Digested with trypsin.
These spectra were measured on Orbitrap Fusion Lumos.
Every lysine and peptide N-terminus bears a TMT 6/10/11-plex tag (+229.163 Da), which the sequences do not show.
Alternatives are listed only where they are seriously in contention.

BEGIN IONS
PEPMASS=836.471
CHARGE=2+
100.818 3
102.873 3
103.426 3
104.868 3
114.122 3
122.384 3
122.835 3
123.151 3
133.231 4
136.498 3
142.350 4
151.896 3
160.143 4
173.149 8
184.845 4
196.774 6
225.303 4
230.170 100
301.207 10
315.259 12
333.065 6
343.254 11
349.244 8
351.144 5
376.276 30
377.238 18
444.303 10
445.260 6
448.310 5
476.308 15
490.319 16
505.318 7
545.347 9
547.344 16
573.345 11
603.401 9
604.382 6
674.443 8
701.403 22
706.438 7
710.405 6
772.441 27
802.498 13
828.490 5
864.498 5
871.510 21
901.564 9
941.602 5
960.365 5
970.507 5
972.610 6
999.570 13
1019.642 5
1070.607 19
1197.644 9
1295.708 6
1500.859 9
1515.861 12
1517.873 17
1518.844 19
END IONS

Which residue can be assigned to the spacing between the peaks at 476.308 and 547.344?
They sit 71.036 apart, and that matches alanine (A) (residue mass 71.037).

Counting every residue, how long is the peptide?
10 residues in total.

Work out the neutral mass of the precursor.
The neutral mass is 1670.927 Da, from (m/z − 1.00728) × 2.

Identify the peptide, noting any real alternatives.
FVAYQETVEK (confidence 99%)

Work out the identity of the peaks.
m/z 376.276: y_1
m/z 505.318: y_2
m/z 604.382: y_3
m/z 1295.708: y_9
m/z 377.238: b_1
m/z 476.308: b_2
m/z 547.344: b_3
m/z 710.405: b_4
m/z 349.244: a_1
m/z 448.310: a_2
m/z 230.170: whole tag

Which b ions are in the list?
b1, b2, b3 and b4.

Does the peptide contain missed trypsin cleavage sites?
No, none.